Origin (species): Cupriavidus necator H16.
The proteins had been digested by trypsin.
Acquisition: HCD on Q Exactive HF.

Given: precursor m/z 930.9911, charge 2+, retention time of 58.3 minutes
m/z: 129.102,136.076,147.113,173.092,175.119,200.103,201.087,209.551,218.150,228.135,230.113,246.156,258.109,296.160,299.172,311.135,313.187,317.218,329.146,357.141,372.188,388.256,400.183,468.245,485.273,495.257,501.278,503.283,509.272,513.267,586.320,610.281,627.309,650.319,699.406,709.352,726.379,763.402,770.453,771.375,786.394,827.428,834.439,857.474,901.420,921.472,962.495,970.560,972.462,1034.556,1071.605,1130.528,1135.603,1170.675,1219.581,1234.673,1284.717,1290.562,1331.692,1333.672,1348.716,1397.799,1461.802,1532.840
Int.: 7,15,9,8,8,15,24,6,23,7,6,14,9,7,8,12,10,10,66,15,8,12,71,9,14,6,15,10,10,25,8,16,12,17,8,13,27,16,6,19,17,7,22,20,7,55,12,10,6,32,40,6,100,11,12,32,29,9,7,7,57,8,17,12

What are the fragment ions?
129.102 [y1-18], 147.113 [y1], 173.092 [a2], 200.103 [int QA], 201.087 [b2], 218.150 [y2], 228.135 [int LN], 230.113 [int EQ-28], 258.109 [int EQ], 299.172 [int ALN], 311.135 [b3-18], 313.187 [int QAL], 317.218 [y3], 329.146 [b3], 372.188 [a4], 388.256 [y4], 400.183 [b4], 485.273 [y5-18], 495.257 [b5-18], 503.283 [y5], 509.272 [y10-17^2], 513.267 [b5], 586.320 [y6-64], 610.281 [b6-17], 627.309 [b6], 650.319 [y6], 699.406 [y7-64], 709.352 [b7-17], 726.379 [b7], 763.402 [y7], 827.428 [b8], 834.439 [y8], 857.474 [y9-64], 921.472 [y9], 970.560 [y10-64], 1034.556 [y10], 1071.605 [y11-64], 1135.603 [y11], 1170.675 [y12-64], 1234.673 [y12], 1284.717 [y13-64], 1331.692 [y13-17], 1348.716 [y13], 1397.799 [y14-64], 1461.802 [y14], 1532.840 [y15]

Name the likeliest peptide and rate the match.
  AEQALNVTLSAIM[Oxidation]DAVAK, very strong

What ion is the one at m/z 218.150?
m/z 218.150 represents y2, namely the last 2 residues (AK), charge 1+.

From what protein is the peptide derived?
DNA-binding protein HU family (hupB2, Q0K5I0), residues 22 to 39.

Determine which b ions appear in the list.
b2, b3, b4, b5, b6, b7 and b8.